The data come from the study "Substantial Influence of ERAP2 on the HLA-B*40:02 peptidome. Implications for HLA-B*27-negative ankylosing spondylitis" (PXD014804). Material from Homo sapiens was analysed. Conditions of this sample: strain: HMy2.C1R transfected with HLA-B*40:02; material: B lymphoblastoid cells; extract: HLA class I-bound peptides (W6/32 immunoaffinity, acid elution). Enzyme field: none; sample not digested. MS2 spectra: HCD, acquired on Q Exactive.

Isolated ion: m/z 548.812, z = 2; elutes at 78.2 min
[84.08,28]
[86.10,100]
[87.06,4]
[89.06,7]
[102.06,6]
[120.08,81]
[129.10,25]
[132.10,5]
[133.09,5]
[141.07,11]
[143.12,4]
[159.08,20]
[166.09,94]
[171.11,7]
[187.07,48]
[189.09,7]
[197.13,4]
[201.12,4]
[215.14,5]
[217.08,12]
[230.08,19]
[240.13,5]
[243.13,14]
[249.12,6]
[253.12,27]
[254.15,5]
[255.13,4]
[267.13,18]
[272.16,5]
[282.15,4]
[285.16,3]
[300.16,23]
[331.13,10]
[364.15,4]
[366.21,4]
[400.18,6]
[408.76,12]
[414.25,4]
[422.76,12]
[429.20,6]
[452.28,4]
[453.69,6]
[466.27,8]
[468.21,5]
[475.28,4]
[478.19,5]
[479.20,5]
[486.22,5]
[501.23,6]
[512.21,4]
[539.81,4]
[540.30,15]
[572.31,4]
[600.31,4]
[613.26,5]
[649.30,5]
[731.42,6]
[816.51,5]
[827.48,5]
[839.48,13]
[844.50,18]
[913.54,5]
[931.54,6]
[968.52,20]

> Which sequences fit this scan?
KEFRGLLSF
ID confidence: 0.99

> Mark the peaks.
{"86.10": "Imm-L/I", "166.09": "y1", "120.08": "Imm-F", "84.08": "Imm-K-NH3", "253.12": "y2", "968.52": "y8", "844.50": "b7", "540.30": "p-NH3^2+", "839.48": "y7", "422.76": "b7^2+", "466.27": "b8^2+", "171.11": "internal-GL", "102.06": "Imm-E", "931.54": "b8", "731.42": "b6", "240.13": "b2-H2O", "827.48": "b7-NH3", "816.51": "a7", "366.21": "b6^2+", "414.25": "b7-NH3^2+", "539.81": "p-H2O^2+", "201.12": "internal-LS", "143.12": "internal-GL-CO"}

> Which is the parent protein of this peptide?
Cell cycle checkpoint control protein RAD9A (RAD9A, Q99638), residues 220 to 228.

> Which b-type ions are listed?
b6, b7 and b8.